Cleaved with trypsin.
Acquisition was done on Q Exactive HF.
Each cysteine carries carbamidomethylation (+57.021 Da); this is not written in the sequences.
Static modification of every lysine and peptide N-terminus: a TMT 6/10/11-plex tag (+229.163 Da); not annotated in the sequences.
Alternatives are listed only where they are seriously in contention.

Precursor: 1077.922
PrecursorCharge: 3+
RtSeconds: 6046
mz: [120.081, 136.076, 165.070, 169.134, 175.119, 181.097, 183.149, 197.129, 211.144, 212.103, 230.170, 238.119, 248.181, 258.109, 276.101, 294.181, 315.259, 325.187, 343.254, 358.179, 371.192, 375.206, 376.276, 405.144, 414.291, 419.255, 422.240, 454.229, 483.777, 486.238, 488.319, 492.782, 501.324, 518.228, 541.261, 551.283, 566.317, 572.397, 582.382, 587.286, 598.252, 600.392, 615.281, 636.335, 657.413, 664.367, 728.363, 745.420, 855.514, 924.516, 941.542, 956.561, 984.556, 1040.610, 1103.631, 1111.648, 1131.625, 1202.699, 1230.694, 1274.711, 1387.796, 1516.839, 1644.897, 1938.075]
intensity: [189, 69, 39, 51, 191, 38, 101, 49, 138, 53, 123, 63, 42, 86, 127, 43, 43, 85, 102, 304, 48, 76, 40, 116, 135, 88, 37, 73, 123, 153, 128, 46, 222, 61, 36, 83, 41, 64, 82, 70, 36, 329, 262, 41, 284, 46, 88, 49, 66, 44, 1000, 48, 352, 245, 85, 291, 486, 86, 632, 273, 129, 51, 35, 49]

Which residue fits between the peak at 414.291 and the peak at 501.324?
Measured gap 87.033 versus residue mass 87.032: a match to serine (S).

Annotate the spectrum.
175.119 (y(1)), 488.319 (y(4)), 745.420 (y(6)), 941.542 (y(8)), 1040.610 (y(9)), 1111.648 (y(10)), 1274.711 (y(11)), 1387.796 (y(12)), 1516.839 (y(13)), 1644.897 (y(14)), 343.254 (b(1)), 414.291 (b(2)), 501.324 (b(3)), 600.392 (b(4)), 657.413 (b(5)), 855.514 (b(7)), 984.556 (b(8)), 1131.625 (b(9)), 1230.694 (b(10)), 924.516 (y(8)-NH3), 1938.075 (y(17)-CH4SO), 582.382 (b(4)-H2O), 315.259 (a(1)), 572.397 (a(4)), 956.561 (a(8)), 1103.631 (a(9)), 1202.699 (a(10)), 169.134 (internal VP-CO), 183.149 (internal PL-CO), 197.129 (internal VP), 211.144 (internal PL), 258.109 (internal QE), 276.101 (internal M[+15.9949]Q), 325.187 (internal PVQ), 358.179 (internal PLM[+15.9949]), 371.192 (internal QEL), 405.144 (internal M[+15.9949]QE), 454.229 (internal PVQE), 486.238 (internal PLM[+15.9949]Q), 518.228 (internal LM[+15.9949]QE), 541.261 (internal PVQES), 615.281 (internal PLM[+15.9949]QE), 728.363 (internal PLM[+15.9949]QEL), 120.081 (immonium F), 136.076 (immonium Y), 230.170 (tag ion)

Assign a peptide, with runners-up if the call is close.
IASVGPTEFVPLM[+15.9949]QELYAVPVQESLIR
Match confidence: 0.99
Other possibilities: -

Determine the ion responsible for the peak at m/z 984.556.
The ion observed at m/z 984.556 is b(8). It represents the first 8 residues (IASVGPTE), charge 1+.